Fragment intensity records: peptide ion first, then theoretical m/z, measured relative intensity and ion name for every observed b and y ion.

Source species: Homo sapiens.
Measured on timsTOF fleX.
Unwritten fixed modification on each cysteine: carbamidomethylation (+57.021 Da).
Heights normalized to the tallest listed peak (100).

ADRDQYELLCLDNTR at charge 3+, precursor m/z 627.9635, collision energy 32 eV
749.321 12 b_6
878.364 25 b_7
891.435 65 y_7
991.448 100 b_8
1004.519 57 y_8
1104.532 34 b_9
1133.562 48 y_9

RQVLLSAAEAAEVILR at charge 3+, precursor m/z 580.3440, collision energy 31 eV
771.472 84 y_7
839.510 100 b_8
900.515 98 y_8
968.552 86 b_9
971.552 100 y_9
1039.589 25 b_10

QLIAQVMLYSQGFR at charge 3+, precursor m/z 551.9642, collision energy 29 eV
763.413 48 y_13^2+
870.447 71 y_7
897.523 100 b_8
1001.487 61 y_8

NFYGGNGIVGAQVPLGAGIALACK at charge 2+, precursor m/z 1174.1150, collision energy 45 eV
653.268 80 b_6
823.373 42 b_8
922.442 100 b_9
973.550 66 y_10
1070.603 20 y_11
1169.671 92 y_12

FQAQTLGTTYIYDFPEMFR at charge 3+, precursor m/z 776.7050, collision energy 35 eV
690.818 15 y_10^2+
820.377 24 y_13^2+
826.392 21 y_6
876.919 40 y_14^2+
927.443 36 y_15^2+
941.419 100 y_7
948.479 30 b_9
991.472 45 y_16^2+
1104.482 54 y_8
1111.542 10 b_10
1217.566 16 y_9
1224.626 24 b_11